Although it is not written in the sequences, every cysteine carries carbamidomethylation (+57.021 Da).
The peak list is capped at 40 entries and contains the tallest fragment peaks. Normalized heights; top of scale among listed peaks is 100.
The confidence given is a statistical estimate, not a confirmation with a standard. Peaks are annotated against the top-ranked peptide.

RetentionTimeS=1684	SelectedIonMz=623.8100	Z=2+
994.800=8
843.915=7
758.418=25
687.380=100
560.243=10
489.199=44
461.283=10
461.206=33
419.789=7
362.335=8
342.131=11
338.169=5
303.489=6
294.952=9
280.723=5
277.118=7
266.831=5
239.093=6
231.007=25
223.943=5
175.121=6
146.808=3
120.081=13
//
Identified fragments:
ion	m/z
y1 +R	175.121
y4 +TGK	461.283
y6 +PE	687.380
y7 +A	758.418
b3 +(pyro)-QTE	342.131
b4 +F	489.199
b5 +A	560.243
a4	461.206
internal EF	277.118
immonium F	120.081
Sequences that fit:
- (pyro)-QTEFAPETGKR 98%
Elemental formula: C54H83N15O19
Calculated monoisotopic mass: 1245.5990 Da
Precursor mass error: +5.2 ppm
Backbone bonds with an ion: 5 of 10
Protein: ARL14 effector protein (ARL14EP, Q8N8R7)
Location: 160-170
Species: Homo sapiens
Neutral mass: 1245.605 Da
Residues the ladder does not order: Q1-E3, P6-E7, T8-K10

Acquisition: Source species: Homo sapiens. The sample was digested using trypsin. Dissociation method: HCD.